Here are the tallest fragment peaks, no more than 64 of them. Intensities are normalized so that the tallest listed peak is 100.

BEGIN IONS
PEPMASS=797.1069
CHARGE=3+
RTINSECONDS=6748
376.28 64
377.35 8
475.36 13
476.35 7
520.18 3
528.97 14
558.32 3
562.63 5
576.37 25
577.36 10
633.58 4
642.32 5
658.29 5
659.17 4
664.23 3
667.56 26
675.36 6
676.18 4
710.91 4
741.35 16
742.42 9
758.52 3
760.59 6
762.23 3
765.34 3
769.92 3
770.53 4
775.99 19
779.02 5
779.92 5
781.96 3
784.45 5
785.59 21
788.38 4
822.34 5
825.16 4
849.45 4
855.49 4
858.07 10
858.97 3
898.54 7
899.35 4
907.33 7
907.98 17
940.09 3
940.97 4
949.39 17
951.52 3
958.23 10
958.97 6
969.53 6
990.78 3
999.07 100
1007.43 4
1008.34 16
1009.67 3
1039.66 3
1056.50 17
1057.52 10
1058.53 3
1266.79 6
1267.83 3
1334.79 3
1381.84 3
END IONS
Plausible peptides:
- [TMT6plex]-AVELVNNSPIDGEM[Oxidation]VTVK[TMT6plex], probability 99%
PTMs: a TMT 6/10/11-plex tag on the N-terminus, oxidation on M14 and a TMT 6/10/11-plex tag on K18; Elemental formula: C98[13C]8H179N23[15N]2O34S; Monoisotopic mass: 2388.2976 Da; Precursor error: +0.5 ppm; Intensity explained: 51%; Bond coverage: 12 of 17; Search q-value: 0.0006; Protein: Epsin (PAPYR_635, A0ABQ8UU48); Location: 665-682; Organism: Paratrimastix pyriformis; Order not shown by the fragments: A1-L4, P9-I10, G12-E13
Ion assignments:
376.28: y1+
377.35: y1+ 13C
475.36: y2+
528.97: b8++ or b3+
558.32: y3-H2O+
576.37: y3+
642.32: b4+
667.56: y10++
675.36: y4+
676.18: y4+ 13C
741.35: b5+
742.42: b5+ 13C
784.45: b13++
822.34: y5+
825.16: y13++
855.49: b6+
858.07: b14++
949.39: b16-H2O++ or b16-NH3++
958.23: b16++
969.53: b7+
1007.43: b17++
1008.34: y7+
1056.50: b8+
1057.52: b8+ 13C
1266.79: b10+
1267.83: b10+ 13C
1381.84: b11+

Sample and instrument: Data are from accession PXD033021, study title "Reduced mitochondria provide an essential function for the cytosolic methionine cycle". Source species: Paratrimastix pyriformis. Digestion: trypsin. Acquisition: CID on Orbitrap Fusion. Expect fragment mass errors of up to 0.5 m/z.